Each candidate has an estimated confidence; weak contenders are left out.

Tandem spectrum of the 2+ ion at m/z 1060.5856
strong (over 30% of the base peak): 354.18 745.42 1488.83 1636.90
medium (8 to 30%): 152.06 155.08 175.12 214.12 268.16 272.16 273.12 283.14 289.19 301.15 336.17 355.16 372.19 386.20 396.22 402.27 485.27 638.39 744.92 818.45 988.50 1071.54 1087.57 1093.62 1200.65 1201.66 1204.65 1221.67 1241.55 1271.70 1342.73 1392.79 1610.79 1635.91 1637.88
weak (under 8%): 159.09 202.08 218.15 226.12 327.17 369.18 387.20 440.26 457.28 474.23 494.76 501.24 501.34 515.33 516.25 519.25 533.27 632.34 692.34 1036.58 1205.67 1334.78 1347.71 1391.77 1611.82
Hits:
1) VNSAIFPGIQGGPLMHVIAAK - 99%
Theoretical neutral mass: 2119.1612 Da | Precursor error: -2.2 ppm | Matched intensity: 71% | Organism: Ruegeria pomeroyi | Order not shown by the fragments: V1-N2, G12-M15, A20-K21
Peak labels:
ion	m/z
y2	218.15
y3	289.19
y4	402.27
y5	501.34
y6	638.39
y10	1036.58
y11	1093.62
y12	1221.67
y13	1334.78
y14	1391.77
y15	1488.83
y15++	744.92
y16	1635.91
y16++	818.45
b2	214.12
b3	301.15
b4	372.19
b5	485.27
b6	632.34
y3-NH3	272.16
y12-NH3	1204.65
b3-H2O	283.14
b4-H2O	354.18
b4-NH3	355.16
a5	457.28
internal PG	155.08
internal NS	202.08
internal PGI	268.16
internal NSA	273.12
internal NSAI	386.20
internal PGIQ	396.22
y15++ isotope	745.42
y16 isotope	1636.90

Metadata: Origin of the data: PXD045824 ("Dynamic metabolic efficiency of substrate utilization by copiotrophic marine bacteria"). Organisms in this study: Alteromonas macleodii and Ruegeria pomeroyi DSS-3. Experimental condition: strain: DSS-3; material: cells; medium: glucose + acetate. Peptides were produced with trypsin as the protease. These spectra were measured on Orbitrap Fusion.